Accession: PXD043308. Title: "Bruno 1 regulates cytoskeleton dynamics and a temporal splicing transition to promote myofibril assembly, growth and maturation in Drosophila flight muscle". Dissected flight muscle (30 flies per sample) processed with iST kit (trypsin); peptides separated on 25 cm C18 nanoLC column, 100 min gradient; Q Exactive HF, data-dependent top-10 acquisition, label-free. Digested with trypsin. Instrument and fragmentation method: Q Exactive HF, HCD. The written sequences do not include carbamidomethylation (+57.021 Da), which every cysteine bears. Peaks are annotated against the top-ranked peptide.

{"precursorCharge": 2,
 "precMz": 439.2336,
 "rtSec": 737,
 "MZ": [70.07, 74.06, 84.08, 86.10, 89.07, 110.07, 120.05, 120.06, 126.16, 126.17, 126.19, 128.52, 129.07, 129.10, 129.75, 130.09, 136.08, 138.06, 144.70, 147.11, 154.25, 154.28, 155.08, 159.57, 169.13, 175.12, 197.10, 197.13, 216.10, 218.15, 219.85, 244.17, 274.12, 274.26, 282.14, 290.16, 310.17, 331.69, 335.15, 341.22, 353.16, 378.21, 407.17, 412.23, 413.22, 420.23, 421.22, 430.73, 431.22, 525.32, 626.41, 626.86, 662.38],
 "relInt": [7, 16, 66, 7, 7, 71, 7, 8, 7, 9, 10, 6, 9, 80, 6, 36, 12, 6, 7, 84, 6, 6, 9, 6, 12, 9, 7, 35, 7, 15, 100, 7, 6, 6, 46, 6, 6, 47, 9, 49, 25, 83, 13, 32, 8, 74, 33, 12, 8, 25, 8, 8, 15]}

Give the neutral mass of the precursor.
Neutral mass = 2 × (m/z − 1.00728) = 876.453 Da.

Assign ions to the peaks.
74.06 a1; 84.08 imm. K-NH3; 86.10 imm. L/I; 110.07 imm. H; 129.10 y1-H2O; 130.09 y1-NH3; 147.11 y1; 216.10 b2; 218.15 y2; 331.69 y6++; 335.15 b3-H2O; 353.16 b3; 412.23 y4; 430.73 precursor-NH3++; 525.32 y5; 662.38 y6

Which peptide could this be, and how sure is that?
TNHIGHAK
Posterior probability: 90%